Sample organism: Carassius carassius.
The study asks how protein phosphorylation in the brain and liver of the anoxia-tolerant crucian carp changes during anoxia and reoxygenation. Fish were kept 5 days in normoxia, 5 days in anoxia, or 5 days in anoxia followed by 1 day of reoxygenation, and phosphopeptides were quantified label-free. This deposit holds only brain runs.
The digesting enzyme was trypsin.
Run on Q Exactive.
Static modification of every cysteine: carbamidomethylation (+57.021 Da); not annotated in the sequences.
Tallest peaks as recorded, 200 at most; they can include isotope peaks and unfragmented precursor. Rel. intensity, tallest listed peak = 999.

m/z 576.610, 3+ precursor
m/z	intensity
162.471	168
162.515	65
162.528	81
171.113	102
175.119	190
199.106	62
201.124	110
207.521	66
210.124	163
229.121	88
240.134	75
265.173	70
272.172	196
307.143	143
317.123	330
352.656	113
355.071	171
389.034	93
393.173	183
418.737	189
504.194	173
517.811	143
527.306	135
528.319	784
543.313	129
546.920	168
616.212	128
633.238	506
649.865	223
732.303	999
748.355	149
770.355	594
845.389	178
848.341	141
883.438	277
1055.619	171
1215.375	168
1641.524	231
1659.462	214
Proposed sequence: NHDHEVLLTNTFCK
Confidence: 90%
Also possible: none close
PTMs: only the fixed ones
Formula: C74H114N22O24S
Calculated monoisotopic mass: 1726.8097 Da
Matched intensity: 41%
Cleavages seen: 6 of 13
Residues whose order the peaks leave open: N1-H4, T9-F12, C13-K14
Annotated peaks: 307.143 y(2), 770.355 y(6), 883.438 y(7), 504.194 b(4), 633.238 b(5), 317.123 b(5)^2+, 732.303 b(6), 845.389 b(7), 616.212 b(5)-NH3